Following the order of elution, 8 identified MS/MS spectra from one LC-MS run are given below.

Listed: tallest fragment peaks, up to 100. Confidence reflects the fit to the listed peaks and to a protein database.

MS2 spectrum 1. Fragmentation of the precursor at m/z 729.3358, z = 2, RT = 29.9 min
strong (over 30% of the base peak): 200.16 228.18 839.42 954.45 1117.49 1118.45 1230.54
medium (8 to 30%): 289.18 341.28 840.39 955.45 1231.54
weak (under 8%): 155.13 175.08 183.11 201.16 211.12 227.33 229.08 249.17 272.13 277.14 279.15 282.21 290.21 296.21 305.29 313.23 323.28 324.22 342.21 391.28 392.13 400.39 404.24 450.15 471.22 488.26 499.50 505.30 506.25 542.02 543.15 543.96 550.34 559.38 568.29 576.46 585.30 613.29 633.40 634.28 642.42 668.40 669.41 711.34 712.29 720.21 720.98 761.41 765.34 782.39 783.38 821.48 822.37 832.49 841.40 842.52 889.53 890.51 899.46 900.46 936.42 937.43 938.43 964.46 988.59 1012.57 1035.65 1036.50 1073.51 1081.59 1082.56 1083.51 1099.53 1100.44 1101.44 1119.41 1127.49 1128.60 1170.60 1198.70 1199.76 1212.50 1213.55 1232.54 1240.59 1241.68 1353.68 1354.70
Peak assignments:
| m/z | ion |
|---|---|
| 1117.49 | y(9) |
| 200.16 | a(2) |
| 1118.45 | y(9) iso1 |
| 839.42 | y(7) |
| 954.45 | y(8) |
| 228.18 | b(2) |
| 1230.54 | y(10) |
| 341.28 | b(3) |
| 289.18 | y(2) |
| 1231.54 | y(10) iso1 |
| 955.45 | y(8) iso1 |
| 840.39 | y(7) iso1 |
| 1100.44 | y(9)-NH3 |
| 668.40 | y(5) |
| 782.39 | y(6) |
| 505.30 | y(4) |
| 1099.53 | y(9)-H2O |
| 324.22 | b(3)-NH3 |
| 323.28 | b(3)-H2O |
| 175.08 | y(1) |
| 1101.44 | y(9)-NH3 iso1 |
| 404.24 | y(3) |
| 272.13 | y(2)-NH3 |
| 822.37 | y(7)-NH3 |
| 937.43 | y(8)-NH3 |
| 1213.55 | y(10)-NH3 |
| 669.41 | y(5) iso1 |
| 506.25 | y(4) iso1 |
| 783.38 | y(6) iso1 |
| 938.43 | y(8)-NH3 iso1 |
Peptide call: NLIYDGNYTDNR
Certainty: near certain
Other possibilities: none found
Neutral mass: 1456.657 Da

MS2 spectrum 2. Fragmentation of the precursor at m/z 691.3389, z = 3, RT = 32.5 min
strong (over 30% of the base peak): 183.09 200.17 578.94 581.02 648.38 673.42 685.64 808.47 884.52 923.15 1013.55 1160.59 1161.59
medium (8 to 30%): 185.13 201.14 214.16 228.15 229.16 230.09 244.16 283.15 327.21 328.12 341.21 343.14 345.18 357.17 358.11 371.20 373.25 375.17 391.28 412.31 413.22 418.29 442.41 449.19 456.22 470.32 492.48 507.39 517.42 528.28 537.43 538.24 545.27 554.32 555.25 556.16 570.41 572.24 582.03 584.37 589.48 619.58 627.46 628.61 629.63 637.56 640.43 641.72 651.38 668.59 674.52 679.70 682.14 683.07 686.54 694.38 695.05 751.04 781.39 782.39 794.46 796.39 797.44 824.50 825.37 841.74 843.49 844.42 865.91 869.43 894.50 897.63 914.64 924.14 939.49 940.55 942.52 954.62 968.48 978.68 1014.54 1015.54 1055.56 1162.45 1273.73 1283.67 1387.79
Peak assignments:
| m/z | ion |
|---|---|
| 685.64 | precursor-H2O³⁺ |
| 1160.59 | y(10) |
| 923.15 | y(16)²⁺ |
| 1013.55 | y(9) |
| 581.02 | y(10)²⁺ |
| 808.47 | y(14)²⁺ |
| 200.17 | a(2) |
| 884.52 | y(8) |
| 1161.59 | y(10) iso1 |
| 555.25 | b(5)-NH3 |
| 751.04 | y(13)²⁺ |
| 1014.54 | y(9) iso1 |
| 781.39 | b(7)-H2O |
| 554.32 | b(5)-H2O |
| 694.38 | y(12)²⁺ |
| 637.56 | y(11)²⁺ |
| 228.15 | b(2) |
| 797.44 | y(7) |
| 584.37 | y(5) |
| 894.50 | b(8)-H2O |
| 470.32 | y(4)-NH3 |
| 572.24 | b(5) |
| 373.25 | y(3) |
| 343.14 | b(3) |
| 1387.79 | y(12) |
| 507.39 | y(9)²⁺ |
| 556.16 | b(5)-NH3 iso1 |
| 1273.73 | y(11) |
Peptide call: QVDNDLNIFESGRPNPEK
Certainty: near certain
Other possibilities: none found
Neutral mass: 2070.995 Da

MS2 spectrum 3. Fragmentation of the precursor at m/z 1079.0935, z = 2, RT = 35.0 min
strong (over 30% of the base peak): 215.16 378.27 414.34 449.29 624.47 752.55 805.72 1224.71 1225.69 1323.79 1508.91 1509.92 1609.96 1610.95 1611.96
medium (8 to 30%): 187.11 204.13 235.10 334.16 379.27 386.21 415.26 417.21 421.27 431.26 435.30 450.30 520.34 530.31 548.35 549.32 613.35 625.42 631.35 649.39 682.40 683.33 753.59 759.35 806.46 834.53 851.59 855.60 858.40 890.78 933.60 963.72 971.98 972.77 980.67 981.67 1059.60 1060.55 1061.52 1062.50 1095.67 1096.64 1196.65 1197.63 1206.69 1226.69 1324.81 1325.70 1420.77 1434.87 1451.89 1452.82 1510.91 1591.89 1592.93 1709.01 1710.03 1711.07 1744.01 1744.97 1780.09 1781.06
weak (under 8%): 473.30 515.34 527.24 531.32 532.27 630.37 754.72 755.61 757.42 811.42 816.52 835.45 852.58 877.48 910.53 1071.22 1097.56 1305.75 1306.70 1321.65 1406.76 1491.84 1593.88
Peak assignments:
| m/z | ion |
|---|---|
| 414.34 | y(4) |
| 1609.96 | y(15) |
| 1610.95 | y(15) iso1 |
| 449.29 | b(4) |
| 1508.91 | y(14) |
| 624.47 | y(6) |
| 378.27 | b(3) |
| 1509.92 | y(14) iso1 |
| 1224.71 | y(11) |
| 1323.79 | y(12) |
| 752.55 | y(7) |
| 1225.69 | y(11) iso1 |
| 805.72 | y(15)²⁺ |
| 215.16 | b(2) |
| 1095.67 | y(10) |
| 548.35 | b(5) |
| 1324.81 | y(12) iso1 |
| 1709.01 | y(16) |
| 415.26 | y(4) iso1 |
| 450.30 | b(4) iso1 |
| 890.78 | y(17)²⁺ |
| 187.11 | a(2) or y(2)-NH3 |
| 1710.03 | y(16) iso1 |
| 625.42 | y(6) iso1 |
| 753.59 | y(7) iso1 |
| 204.13 | y(2) |
| 1096.64 | y(10) iso1 |
| 431.26 | b(4)-H2O |
| 520.34 | a(5) |
| 1434.87 | y(13)-NH3 |
| 980.67 | y(9) |
| 851.59 | y(8) |
| 530.31 | b(5)-H2O |
| 971.98 | y(18)²⁺ |
| 379.27 | b(3) iso1 |
| 1451.89 | y(13) |
| 649.39 | b(6) |
| 1452.82 | y(13) iso1 |
| 549.32 | b(5) iso1 |
| 1780.09 | y(17) |
| 834.53 | b(8) |
| 421.27 | a(4) |
| 1744.01 | b(16) |
| 631.35 | b(6)-H2O |
| 933.60 | b(9) |
| 806.46 | a(8) |
| 1592.93 | y(15)-NH3 |
| 1206.69 | y(11)-H2O |
| 1744.97 | b(16) iso1 |
| 1591.89 | y(15)-H2O |
| 852.58 | y(8) iso1 |
| 1306.70 | b(12) |
| 816.52 | b(8)-H2O |
| 1593.88 | y(15)-NH3 iso1 |
| 1305.75 | y(12)-H2O |
| 835.45 | b(8) iso1 |
| 1491.84 | y(14)-NH3 |
Peptide call: TLYAVTGQVEDEVKPIPLGK
Certainty: near certain
Other possibilities: none found
Neutral mass: 2156.172 Da

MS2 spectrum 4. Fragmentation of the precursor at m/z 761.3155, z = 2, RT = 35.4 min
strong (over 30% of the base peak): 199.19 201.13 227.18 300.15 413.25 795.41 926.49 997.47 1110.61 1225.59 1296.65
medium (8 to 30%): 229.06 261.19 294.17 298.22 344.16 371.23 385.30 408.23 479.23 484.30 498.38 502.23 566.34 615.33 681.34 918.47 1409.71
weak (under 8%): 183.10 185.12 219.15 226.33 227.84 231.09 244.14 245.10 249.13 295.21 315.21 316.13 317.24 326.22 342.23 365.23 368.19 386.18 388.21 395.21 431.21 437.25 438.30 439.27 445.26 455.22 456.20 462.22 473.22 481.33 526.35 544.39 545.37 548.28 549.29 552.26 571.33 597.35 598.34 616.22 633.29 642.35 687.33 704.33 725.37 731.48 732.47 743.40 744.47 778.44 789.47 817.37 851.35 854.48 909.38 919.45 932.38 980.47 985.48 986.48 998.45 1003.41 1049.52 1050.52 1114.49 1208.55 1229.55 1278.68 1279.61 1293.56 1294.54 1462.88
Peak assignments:
| m/z | ion |
|---|---|
| 201.13 | a(2) |
| 229.06 | b(2) |
| 408.23 | y(3) |
| 261.19 | y(2) |
| 918.47 | y(7) |
| 344.16 | b(3) |
| 571.33 | y(4) |
| 642.35 | y(5) |
| 789.47 | y(6) |
| 1049.52 | y(8) |
| 326.22 | b(3)-H2O |
| 1293.56 | y(10) |
| 919.45 | y(7) iso1 |
| 244.14 | y(2)-NH3 |
| 473.22 | b(4) |
| 445.26 | a(4) |
| 1294.54 | y(10) iso1 |
| 316.13 | a(3) |
| 1050.52 | y(8) iso1 |
| 1114.49 | b(9) |
| 455.22 | b(4)-H2O |
Peptide call: DLDEMEM[+15.9949]AYFNK
Certainty: very likely
Other possibilities: none found
Neutral mass: 1520.616 Da

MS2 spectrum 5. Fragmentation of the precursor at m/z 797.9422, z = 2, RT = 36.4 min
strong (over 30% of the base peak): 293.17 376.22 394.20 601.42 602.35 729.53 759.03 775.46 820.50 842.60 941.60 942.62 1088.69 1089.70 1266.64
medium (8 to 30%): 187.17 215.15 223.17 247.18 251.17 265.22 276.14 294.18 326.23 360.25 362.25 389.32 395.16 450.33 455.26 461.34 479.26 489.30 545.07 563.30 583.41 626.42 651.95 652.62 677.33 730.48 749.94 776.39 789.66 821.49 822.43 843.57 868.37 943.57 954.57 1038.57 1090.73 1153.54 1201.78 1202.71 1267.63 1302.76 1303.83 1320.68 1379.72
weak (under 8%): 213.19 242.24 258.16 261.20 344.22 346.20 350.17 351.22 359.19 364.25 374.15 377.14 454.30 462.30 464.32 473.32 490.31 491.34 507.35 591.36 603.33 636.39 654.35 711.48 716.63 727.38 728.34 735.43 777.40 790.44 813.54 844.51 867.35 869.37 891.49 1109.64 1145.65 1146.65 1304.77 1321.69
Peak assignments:
| m/z | ion |
|---|---|
| 601.42 | y(5) |
| 1088.69 | y(9) |
| 842.60 | y(7) |
| 293.17 | b(2) |
| 394.20 | b(3) |
| 941.60 | y(8) |
| 1089.70 | y(9) iso1 |
| 729.53 | y(6) |
| 602.35 | y(5) iso1 |
| 376.22 | b(3)-H2O |
| 942.62 | y(8) iso1 |
| 265.22 | a(2) |
| 545.07 | y(9)²⁺ |
| 843.57 | y(7) iso1 |
| 1302.76 | y(11) or b(11)-NH3 |
| 730.48 | y(6) iso1 |
| 1201.78 | y(10) |
| 479.26 | a(4) |
| 583.41 | y(5)-H2O |
| 489.30 | b(4)-H2O |
| 1202.71 | y(10) iso1 |
| 395.16 | b(3) iso1 |
| 389.32 | y(3) |
| 626.42 | a(5) |
| 276.14 | y(2) |
| 507.35 | b(4) |
| 654.35 | b(5) |
| 258.16 | y(2)-H2O |
| 636.39 | b(5)-H2O |
| 711.48 | y(6)-H2O |
| 735.43 | b(6)-H2O |
Peptide call: YETLFVLKPDLEK
Certainty: near certain
Other possibilities: none found
Neutral mass: 1593.870 Da

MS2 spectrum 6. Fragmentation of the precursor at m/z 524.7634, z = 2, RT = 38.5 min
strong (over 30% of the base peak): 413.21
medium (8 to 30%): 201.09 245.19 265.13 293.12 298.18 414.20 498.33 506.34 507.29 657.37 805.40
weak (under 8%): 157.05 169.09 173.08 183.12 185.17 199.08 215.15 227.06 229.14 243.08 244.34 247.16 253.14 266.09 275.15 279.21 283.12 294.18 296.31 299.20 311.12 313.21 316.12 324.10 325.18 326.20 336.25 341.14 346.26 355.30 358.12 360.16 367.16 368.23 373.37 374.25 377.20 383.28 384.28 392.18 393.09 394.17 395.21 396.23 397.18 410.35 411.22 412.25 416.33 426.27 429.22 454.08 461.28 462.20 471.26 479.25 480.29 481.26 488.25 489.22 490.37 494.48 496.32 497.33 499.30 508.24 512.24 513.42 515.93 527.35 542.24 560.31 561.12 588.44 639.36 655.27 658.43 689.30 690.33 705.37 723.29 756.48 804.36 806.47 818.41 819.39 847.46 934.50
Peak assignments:
| m/z | ion |
|---|---|
| 293.12 | b(2) |
| 657.37 | y(6) |
| 265.13 | a(2) |
| 245.19 | y(2) |
| 804.36 | b(7) |
| 392.18 | b(3) |
| 374.25 | b(3)-H2O |
| 689.30 | b(6) |
| 639.36 | y(6)-H2O |
| 658.43 | y(6) iso1 |
| 275.15 | b(2)-H2O |
| 756.48 | y(7) |
| 360.16 | y(3) |
| 690.33 | b(6) iso1 |
Peptide call: EYVPAEDLL
Certainty: very likely
Other possibilities: none found
Neutral mass: 1047.512 Da

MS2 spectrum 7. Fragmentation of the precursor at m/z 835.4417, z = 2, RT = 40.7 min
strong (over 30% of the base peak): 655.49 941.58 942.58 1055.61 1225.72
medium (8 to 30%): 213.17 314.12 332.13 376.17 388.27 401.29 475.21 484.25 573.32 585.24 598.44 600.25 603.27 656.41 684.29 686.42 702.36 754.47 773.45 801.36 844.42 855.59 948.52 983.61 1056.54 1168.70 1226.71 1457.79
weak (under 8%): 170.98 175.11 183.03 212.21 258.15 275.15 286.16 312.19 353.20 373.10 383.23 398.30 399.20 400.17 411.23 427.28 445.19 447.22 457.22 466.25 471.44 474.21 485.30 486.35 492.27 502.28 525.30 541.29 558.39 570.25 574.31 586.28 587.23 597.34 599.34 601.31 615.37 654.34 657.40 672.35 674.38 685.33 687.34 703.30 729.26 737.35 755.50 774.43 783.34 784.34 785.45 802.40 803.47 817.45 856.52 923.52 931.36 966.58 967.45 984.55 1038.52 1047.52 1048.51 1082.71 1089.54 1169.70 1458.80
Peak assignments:
| m/z | ion |
|---|---|
| 941.58 | y(9) |
| 1055.61 | y(10) |
| 942.58 | y(9) iso1 |
| 1225.72 | y(12) |
| 1056.54 | y(10) iso1 |
| 1226.71 | y(12) iso1 |
| 484.25 | b(5)-H2O |
| 686.42 | y(6) |
| 773.45 | y(7) |
| 573.32 | y(5) |
| 1168.70 | y(11) |
| 401.29 | y(3) |
| 332.13 | b(3) |
| 314.12 | b(3)-H2O |
| 844.42 | y(8) |
| 427.28 | b(4)-H2O |
| 597.34 | b(6)-H2O |
| 175.11 | y(1) |
| 502.28 | b(5) |
| 687.34 | y(6) iso1 |
| 383.23 | y(3)-H2O |
| 729.26 | b(7) |
| 445.19 | b(4) |
| 1169.70 | y(11) iso1 |
| 615.37 | b(6) |
| 923.52 | y(9)-H2O |
| 485.30 | b(5)-H2O iso1 |
| 1038.52 | y(10)-NH3 |
| 574.31 | y(5) iso1 |
| 774.43 | y(7) iso1 |
| 474.21 | a(5) |
Peptide call: ESDLGLNPASLGDLIR
Certainty: near certain
Other possibilities: none found
Neutral mass: 1668.869 Da

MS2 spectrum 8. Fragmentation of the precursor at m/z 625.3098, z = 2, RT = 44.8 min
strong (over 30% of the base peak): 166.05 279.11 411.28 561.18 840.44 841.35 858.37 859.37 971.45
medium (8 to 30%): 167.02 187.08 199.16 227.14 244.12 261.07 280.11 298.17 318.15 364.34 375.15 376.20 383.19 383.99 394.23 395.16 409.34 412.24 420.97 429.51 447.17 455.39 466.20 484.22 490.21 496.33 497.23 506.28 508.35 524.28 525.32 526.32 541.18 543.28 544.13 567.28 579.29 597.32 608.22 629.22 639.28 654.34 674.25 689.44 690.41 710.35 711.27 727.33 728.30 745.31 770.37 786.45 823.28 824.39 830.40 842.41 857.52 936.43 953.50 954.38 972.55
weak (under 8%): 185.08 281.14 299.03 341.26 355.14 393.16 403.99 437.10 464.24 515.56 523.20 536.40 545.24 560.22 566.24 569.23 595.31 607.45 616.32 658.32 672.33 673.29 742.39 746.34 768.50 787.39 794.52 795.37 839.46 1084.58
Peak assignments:
| m/z | ion |
|---|---|
| 166.05 | y(1) |
| 279.11 | y(2) |
| 858.37 | b(8) |
| 840.44 | b(8)-H2O |
| 971.45 | b(9) |
| 859.37 | b(8) iso1 |
| 561.18 | b(5) |
| 727.33 | b(7)-H2O |
| 689.44 | y(6) |
| 954.38 | b(9)-NH3 |
| 972.55 | b(9) iso1 |
| 953.50 | b(9)-H2O |
| 318.15 | b(3) |
| 745.31 | b(7) |
| 690.41 | y(6) iso1 |
| 447.17 | b(4) |
| 544.13 | b(5)-NH3 |
| 786.45 | y(7)-NH3 |
| 187.08 | b(2) |
| 658.32 | b(6) |
| 1084.58 | b(10) |
| 616.32 | precursor-H2O²⁺ |
| 746.34 | b(7) iso1 |
Peptide call: ADMENPSLLLF
Certainty: near certain
Other possibilities: none found
Neutral mass: 1248.605 Da

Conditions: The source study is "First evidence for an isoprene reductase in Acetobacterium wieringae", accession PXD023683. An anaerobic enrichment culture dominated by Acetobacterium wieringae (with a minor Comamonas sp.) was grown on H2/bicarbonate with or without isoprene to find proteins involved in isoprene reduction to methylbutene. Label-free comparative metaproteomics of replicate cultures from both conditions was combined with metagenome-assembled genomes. The sample: organism: enrichment culture (Acetobacterium wieringae and Comamonas sp.); material: cells; medium: H2/bicarbonate minimal medium; treatment: no isoprene; time: 10 days. Cleaved with trypsin. Data were collected with HCD fragmentation on Orbitrap Fusion Lumos. The fragment scans are low resolution (about ±0.5 m/z).